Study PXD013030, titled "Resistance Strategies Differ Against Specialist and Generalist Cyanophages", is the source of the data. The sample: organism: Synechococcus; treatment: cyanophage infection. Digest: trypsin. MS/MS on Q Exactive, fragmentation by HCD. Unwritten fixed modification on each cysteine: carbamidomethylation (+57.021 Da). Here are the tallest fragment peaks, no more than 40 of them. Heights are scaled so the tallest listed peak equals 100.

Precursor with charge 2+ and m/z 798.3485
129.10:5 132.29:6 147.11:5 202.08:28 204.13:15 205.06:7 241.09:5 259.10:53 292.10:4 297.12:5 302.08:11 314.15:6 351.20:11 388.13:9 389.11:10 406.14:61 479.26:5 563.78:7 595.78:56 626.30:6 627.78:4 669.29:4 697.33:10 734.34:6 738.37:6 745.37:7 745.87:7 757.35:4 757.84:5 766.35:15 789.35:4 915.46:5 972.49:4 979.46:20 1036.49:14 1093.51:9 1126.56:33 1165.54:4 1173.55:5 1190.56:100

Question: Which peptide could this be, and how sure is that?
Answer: NSGM[+15.9949]PGGPGQAM[+15.9949]QFGK (99%)

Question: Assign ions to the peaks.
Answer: 129.10: y1-H2O | 147.11: y1 | 202.08: b2 | 204.13: y2 | 205.06: GM[+15.9949] internal | 241.09: b3-H2O | 259.10: b3 | 292.10: SGM[+15.9949] internal | 351.20: y3 | 388.13: b4-H2O | 389.11: b4-NH3 | 406.14: b4 | 479.26: y4 | 563.78: y12-CH4SO++ | 595.78: y12++ | 626.30: y5 | 697.33: y6 | 766.35: precursor-CH4SO++ | 789.35: precursor-H2O++ | 915.46: y9-CH4SO | 972.49: y10-CH4SO | 979.46: y9 | 1036.49: y10 | 1093.51: y11 | 1126.56: y12-CH4SO | 1190.56: y12

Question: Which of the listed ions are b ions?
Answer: b2, b3 and b4.

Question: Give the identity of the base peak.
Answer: The peak at m/z 1190.56 is assigned to y12, which represents the last 12 residues (PGGPGQAMQFGK), charge 1+.

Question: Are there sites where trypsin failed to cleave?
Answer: None.